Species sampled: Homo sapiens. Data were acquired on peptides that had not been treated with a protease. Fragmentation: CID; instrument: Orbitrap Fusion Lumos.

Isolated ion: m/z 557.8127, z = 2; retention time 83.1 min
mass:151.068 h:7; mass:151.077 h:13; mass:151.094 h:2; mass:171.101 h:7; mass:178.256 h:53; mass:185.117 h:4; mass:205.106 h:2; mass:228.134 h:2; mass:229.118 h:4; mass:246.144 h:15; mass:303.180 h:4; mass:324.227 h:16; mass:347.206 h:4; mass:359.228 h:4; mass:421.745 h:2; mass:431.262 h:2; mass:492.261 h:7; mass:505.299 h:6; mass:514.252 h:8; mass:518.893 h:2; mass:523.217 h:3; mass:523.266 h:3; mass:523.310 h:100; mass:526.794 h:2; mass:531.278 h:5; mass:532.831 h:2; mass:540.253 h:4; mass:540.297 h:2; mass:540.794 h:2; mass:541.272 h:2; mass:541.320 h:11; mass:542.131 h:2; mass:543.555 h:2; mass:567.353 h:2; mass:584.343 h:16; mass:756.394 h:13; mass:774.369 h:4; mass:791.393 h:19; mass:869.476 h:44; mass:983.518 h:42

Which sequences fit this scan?
LPLPYGDINL, probability 98%

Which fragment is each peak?
228.13: y2-H2O, 229.12: y2-NH3, 246.14: y2, 324.23: b3, 359.23: y3, 514.25: y5-NH3, 531.28: y5, 584.34: b5, 756.39: b7, 774.37: y7-NH3, 791.39: y7, 869.48: b8, 983.52: b9

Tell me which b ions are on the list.
b3, b5, b7, b8 and b9.

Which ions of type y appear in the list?
y2, y3, y5 and y7.

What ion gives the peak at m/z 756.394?
The m/z 756.394 peak is b7, meaning the first 7 residues (LPLPYGD), charge 1+.

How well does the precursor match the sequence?
Since the calculated m/z is 557.8108, the error works out to +3.4 ppm.